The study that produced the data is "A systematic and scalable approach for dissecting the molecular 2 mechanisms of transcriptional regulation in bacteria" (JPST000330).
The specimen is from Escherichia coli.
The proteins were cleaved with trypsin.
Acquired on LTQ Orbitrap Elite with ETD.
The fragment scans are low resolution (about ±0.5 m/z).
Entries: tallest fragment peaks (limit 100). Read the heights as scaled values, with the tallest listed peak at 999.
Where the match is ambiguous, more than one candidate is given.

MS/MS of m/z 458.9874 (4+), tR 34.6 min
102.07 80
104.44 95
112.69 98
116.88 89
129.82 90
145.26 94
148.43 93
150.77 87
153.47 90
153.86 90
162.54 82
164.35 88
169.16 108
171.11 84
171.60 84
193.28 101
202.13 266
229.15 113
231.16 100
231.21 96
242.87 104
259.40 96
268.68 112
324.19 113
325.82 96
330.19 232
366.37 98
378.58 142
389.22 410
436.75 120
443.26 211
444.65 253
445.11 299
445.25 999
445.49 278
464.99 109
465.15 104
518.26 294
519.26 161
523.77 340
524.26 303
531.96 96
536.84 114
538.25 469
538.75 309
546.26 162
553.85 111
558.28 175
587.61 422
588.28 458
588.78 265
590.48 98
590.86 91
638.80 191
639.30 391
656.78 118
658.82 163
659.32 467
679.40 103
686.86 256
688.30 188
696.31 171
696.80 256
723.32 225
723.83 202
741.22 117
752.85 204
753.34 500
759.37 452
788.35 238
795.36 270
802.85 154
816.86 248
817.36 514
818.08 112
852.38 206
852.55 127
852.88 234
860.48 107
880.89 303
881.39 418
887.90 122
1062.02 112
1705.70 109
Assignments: 202.13: z2, 231.16: c2, 330.19: z3, 389.22: c4, 443.26: z4, 518.26: c5, 523.77: c9(2+), 538.25: z9(2+), 558.28: z5, 588.28: c10(2+), 639.30: c11(2+), 658.82: z11(2+), 659.32: z6, 696.80: c12(2+), 723.32: z12(2+), 753.34: c13(2+), 759.37: c7, 788.35: z7, 802.85: z14(2+), 817.36: c14(2+), 852.88: c15(2+), 880.89: z15(2+)
Likeliest peptide: GRASELQRMETDLQAK 0.99
PTMs: none; Formula: C74H129N25O27S; Theoretical neutral mass: 1831.9210 Da; Precursor mass error: -0.3 ppm; Share of listed intensity explained: 40%; Bonds covered: 12 of 15; Protein match: Chaperone protein Skp (skp, P0AEU9); Residues: 52-67; Taxon: Escherichia coli; Observed mass: 1831.920 Da; Order not shown by the fragments: A3-S4, L6-Q7, R8-M9